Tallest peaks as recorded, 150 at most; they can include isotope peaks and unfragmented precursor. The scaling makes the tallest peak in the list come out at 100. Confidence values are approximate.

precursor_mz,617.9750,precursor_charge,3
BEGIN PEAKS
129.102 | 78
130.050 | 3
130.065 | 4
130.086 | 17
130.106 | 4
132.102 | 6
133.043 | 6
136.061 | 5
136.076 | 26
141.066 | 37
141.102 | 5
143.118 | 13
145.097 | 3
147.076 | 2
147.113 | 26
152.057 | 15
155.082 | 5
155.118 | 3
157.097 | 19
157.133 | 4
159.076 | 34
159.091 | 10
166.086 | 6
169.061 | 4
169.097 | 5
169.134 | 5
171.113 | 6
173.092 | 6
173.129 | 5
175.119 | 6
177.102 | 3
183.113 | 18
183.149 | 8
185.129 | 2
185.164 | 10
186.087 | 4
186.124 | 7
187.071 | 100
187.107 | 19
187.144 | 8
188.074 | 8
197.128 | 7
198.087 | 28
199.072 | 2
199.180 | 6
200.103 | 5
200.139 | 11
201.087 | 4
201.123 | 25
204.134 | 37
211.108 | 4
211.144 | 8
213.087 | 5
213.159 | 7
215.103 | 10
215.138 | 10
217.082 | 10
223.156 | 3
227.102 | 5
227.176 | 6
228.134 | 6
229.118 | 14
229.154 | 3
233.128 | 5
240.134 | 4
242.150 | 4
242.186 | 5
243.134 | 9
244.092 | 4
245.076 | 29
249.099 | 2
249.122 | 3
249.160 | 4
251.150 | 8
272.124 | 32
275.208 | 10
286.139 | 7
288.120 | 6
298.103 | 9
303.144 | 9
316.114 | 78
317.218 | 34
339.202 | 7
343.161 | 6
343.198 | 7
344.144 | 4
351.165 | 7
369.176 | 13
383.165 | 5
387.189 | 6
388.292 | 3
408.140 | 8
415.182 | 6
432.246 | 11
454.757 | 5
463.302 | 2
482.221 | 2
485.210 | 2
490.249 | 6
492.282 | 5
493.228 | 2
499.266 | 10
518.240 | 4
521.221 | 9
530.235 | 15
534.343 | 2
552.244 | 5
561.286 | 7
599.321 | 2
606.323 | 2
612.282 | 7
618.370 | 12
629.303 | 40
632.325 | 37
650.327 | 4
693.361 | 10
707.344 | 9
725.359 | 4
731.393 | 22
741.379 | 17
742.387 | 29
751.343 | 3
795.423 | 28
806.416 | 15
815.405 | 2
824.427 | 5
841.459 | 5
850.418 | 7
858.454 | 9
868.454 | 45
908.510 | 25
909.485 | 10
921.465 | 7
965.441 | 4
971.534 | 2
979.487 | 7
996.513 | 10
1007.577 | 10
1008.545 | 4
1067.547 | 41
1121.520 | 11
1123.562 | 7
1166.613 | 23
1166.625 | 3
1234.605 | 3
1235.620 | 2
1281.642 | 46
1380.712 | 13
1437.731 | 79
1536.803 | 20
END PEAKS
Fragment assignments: 147.113: y1 | 204.134: y2 | 317.218: y3 | 432.246: y4 | 561.286: y5 | 632.325: y6 | 731.393: y7 | 868.454: y8 | 996.513: y9 | 1067.547: y10 | 1166.613: y11 | 1281.642: y12 | 1380.712: y13 | 1437.731: y14 | 1536.803: y15 | 187.071: b2 | 316.114: b3 | 415.182: b4 | 1121.520: b11 | 129.102: y1-H2O | 130.086: y1-NH3 | 186.124: y2-H2O | 187.107: y2-NH3 | 979.487: y9-NH3 | 490.249: y9-NH3^2+ | 824.427: y16-H2O^2+ | 169.061: b2-H2O | 298.103: b3-H2O | 159.076: a2 | 288.120: a3 | 387.189: a4 | 143.118: VA-CO internal | 157.097: VG internal | 171.113: VA internal | 173.092: AE-CO internal | 200.103: AQ internal | 201.087: AE internal | 201.123: EV-CO internal | 211.108: EV-H2O internal | 215.103: VD internal | 217.082: DE-CO internal | 229.118: EV internal | 245.076: DE internal | 272.124: GVD internal | 286.139: EVG internal | 344.144: DEV internal | 188.074: b2 isotope
Best match: ADEVGVDVAQHVAEDLGK, probability 99%
Formula: C78H126N22O30
Error: +1.2 ppm
Share of listed intensity explained: 57%
Cleavages seen: 16 of 17
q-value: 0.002
Species: Mus musculus
Observed mass: 1850.903 Da
Termini: one end was not made by the enzyme

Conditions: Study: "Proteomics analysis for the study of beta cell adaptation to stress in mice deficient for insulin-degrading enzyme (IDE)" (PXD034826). The sample originates from Mus musculus. Sample details: strain: NOD; material: pancreatic islets. The sample was digested using trypsin. Acquired on timsTOF. Processing: isotope clusters collapsed and converted to charge 1; other peaks left as measured.